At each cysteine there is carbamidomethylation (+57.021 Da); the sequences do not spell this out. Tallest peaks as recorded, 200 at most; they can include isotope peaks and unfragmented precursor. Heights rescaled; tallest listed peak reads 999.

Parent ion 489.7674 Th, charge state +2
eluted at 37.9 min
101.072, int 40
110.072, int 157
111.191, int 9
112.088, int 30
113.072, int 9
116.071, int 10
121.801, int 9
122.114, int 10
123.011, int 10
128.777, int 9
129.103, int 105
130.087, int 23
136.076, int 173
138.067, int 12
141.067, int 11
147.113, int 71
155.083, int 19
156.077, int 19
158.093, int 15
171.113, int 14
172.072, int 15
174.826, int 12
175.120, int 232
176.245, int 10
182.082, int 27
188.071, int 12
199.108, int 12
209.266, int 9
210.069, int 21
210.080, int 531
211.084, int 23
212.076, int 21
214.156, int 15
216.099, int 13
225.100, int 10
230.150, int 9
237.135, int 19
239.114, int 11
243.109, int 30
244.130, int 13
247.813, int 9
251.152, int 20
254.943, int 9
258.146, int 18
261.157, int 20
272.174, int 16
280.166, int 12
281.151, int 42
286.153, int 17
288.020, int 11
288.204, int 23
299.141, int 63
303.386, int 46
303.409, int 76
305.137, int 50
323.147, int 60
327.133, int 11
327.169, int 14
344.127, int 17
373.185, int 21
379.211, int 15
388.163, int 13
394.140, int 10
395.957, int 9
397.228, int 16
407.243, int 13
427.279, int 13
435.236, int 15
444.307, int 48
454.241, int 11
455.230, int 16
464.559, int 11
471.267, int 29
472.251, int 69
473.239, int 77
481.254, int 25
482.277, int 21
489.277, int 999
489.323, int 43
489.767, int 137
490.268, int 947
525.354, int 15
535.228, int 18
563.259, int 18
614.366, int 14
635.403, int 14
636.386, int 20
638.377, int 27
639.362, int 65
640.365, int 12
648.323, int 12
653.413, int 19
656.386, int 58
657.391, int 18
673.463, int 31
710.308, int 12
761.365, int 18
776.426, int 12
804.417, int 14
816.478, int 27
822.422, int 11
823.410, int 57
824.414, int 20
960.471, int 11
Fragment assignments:
- 175.120: y1
- 110.072: imm H
- 489.767: prec^2
- 639.362: y5-NH3
- 323.147: b3
- 656.386: y5
- 305.137: b3-H2O
- 444.307: y3
- 112.088: imm R-NH3
- 638.377: y5-H2O
- 481.254: prec-NH3^2
- 482.277: internal PDLR
- 657.391: y5 iso1
- 535.228: b5
- 397.228: y6^2
- 158.093: a2
- 804.417: b7
- 427.279: y3-NH3
- 776.426: y6-NH3
- 640.365: y5-NH3 iso1
- 648.323: b6
- 280.166: y4^2
- 454.241: y7^2
Possible sequences:
- ANHPDLRR [99%]
Molecular formula: C40H67N17O12
Calculated monoisotopic mass: 977.5155 Da
Error: +4.8 ppm
Matched intensity: 20%
Cleavages seen: 7 of 7
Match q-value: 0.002
Protein's organism: Drosophila melanogaster
Measured neutral mass: 977.520 Da
Cleavage: one end was not made by the enzyme
Residues the ladder does not order: none

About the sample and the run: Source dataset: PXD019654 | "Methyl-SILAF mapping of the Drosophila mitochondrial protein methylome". organism=Drosophila melanogaster. Digestion enzyme: trypsin. Which fragmentation method? HCD.